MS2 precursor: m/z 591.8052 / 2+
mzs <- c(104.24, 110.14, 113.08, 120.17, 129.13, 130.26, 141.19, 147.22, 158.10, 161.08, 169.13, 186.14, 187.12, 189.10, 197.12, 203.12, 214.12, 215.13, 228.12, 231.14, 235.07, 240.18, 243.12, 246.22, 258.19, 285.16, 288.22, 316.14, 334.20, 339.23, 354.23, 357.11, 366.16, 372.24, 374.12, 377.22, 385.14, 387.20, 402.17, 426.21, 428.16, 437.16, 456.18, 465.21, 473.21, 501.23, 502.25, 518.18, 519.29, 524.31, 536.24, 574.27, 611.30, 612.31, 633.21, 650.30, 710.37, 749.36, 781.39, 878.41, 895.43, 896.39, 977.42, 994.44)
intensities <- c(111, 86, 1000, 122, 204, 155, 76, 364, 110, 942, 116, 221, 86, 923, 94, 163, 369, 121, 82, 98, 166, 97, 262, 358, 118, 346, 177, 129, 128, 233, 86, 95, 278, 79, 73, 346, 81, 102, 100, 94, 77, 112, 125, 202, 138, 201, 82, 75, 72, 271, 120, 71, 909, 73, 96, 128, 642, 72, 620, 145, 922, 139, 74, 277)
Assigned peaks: 120.17 imm F; 129.13 y1-H2O; 147.22 y1; 161.08 a2; 189.10 b2; 228.12 y2-H2O; 246.22 y2; 288.22 b3; 374.12 a4; 377.22 y3; 385.14 b4-NH3; 402.17 b4; 456.18 b5-NH3; 473.21 b5; 524.31 y4; 611.30 y5; 612.31 y5 M+1; 710.37 y6; 781.39 y7; 878.41 y8-NH3; 895.43 y8; 896.39 y8 M+1; 977.42 y9-NH3; 994.44 y9
ID: GMVNAVSFMVK
Confidence: near certain, 99%
Elemental formula: C52H87N13O14S2
Share of listed intensity explained: 56%
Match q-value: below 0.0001
Order not fixed by the main ion series: G1-M2

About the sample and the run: Sampled organism(s): Salmonella phage SPN3US. Conditions of this sample: material: cells; medium: M9CA medium with glucose. Proteins were proteolysed with trypsin. The instrument used was Orbitrap Fusion Lumos. Fragments were measured at unit resolution, so match them within 0.5 m/z.